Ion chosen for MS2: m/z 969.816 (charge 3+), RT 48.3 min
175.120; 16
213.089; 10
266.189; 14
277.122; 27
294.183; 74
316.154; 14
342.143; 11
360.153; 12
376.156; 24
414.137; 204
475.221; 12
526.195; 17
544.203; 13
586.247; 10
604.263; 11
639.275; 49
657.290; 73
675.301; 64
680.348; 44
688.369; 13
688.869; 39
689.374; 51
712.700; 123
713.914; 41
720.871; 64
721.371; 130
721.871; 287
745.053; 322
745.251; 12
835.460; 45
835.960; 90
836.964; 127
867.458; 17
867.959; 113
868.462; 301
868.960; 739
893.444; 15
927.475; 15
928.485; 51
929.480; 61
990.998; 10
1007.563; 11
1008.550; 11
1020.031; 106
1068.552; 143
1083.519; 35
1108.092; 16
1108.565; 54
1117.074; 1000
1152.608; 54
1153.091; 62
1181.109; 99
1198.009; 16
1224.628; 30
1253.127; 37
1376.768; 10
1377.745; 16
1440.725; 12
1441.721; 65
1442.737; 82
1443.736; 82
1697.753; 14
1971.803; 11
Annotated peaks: 175.12 y1, 893.44 y17(2+), 1020.03 y20(2+), 1068.55 y21(2+), 1117.07 y22(2+), 1152.61 y23(2+), 1181.11 y24(2+), 1224.63 y25(2+), 1253.13 y26(2+), 316.15 b3, 604.26 b7, 675.30 b8, 1440.73 y13-H2O, 1441.72 y13-NH3, 720.87 y13-H2O(2+), 1108.57 y22-NH3(2+), 586.25 b7-H2O, 657.29 b8-H2O
Best match: SDLSGSGAPPPGVGAQAAAAAEEEEREVVR, probability 90%
Modifications: none
Formula: C120H195N37O47
Share of listed intensity explained: 35%
Backbone bonds with an ion: 10 of 29
From protein: TBC1 domain family member 25 (TBC1D25, Q3MII6)
Location: 8-37
Residues the ladder does not order: S1-L3, P11-V13, G14-V29

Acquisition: The sample material stems from Homo sapiens. Fragment ions were generated by HCD.